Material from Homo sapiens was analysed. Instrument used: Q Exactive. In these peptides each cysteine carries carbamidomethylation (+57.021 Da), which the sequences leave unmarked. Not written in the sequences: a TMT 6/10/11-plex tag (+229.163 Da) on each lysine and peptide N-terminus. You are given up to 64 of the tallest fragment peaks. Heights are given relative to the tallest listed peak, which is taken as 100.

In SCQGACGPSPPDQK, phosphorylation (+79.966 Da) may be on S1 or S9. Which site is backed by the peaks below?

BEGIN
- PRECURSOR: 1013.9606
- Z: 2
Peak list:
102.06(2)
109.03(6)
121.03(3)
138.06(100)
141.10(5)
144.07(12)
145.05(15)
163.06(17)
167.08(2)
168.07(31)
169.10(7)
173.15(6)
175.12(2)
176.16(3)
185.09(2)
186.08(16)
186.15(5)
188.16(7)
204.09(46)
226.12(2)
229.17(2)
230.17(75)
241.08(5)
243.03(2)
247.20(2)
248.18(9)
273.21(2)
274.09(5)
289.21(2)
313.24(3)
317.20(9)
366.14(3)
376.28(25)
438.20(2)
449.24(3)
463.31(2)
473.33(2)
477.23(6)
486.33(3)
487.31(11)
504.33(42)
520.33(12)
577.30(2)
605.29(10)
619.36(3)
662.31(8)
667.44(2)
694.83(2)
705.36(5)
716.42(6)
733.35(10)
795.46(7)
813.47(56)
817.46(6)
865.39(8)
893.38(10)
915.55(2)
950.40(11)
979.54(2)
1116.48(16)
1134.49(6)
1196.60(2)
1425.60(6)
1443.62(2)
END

There is a fit between b3 at 605.29, b5 at 733.35 and b7 at 950.40 and S9, and none between b3 at 605.29, b5 at 733.35 and b7 at 950.40 and S1. Assigned site S9: SCQGACGPS[+79.9663]PPDQK.

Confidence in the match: 99%
Matched peaks:
whole tag 230.17
a1 289.21
b1 317.20
y1 376.28
int PPDQ 438.20
a2 449.24
b2 477.23
y2-H2O 486.33
y2-NH3 487.31
y2 504.33
a3 577.30
b3 605.29
y3 619.36
b4 662.31
a5 705.36
y4 716.42
b5 733.35
y5-H2O 795.46
y5 813.47
a6 865.39
b6 893.38
b7 950.40
y7-H3PO4 979.54
b9-H3PO4 1116.48
y9-H3PO4 1196.60
b12-H3PO4 1425.60